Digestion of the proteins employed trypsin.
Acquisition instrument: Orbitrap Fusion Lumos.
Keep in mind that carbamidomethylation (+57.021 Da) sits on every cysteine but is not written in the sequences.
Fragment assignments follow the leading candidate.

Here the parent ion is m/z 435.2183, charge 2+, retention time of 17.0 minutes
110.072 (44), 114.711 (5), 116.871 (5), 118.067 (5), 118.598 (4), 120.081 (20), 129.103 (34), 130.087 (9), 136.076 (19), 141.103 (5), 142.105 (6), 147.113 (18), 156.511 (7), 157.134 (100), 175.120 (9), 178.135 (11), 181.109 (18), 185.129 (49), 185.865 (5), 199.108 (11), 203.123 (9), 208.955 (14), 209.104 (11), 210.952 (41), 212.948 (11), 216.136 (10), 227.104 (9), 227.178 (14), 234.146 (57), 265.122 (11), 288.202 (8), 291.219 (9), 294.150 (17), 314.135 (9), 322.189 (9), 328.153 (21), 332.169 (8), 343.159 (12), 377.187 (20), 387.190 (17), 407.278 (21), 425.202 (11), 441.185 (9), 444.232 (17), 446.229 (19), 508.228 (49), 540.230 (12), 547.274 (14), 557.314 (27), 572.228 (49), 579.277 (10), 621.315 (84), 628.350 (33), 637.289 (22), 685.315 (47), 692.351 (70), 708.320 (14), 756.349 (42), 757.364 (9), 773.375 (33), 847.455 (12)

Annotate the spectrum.
y1 +K at 147.113, y2 +M(ox) at 294.150, y3 +M(ox) at 441.185, y4 +M at 572.228, y5 +I at 685.315, y5^2 at 343.159, y6 +A at 756.349, b2 +LA at 185.129, y1-H2O at 129.103, y1-NH3 at 130.087, y3-CH4SO at 377.187, y4-CH4SO at 508.228, y5-CH4SO at 621.315, y6-CH4SO at 692.351, a2 at 157.134

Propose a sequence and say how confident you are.
LAIMM(ox)M(ox)K (90%) / LAIM(ox)MM(ox)K (5%)
The fragments leave the site open.

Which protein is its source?
Pescadillo homolog (PES1, O00541), residues 535 to 541.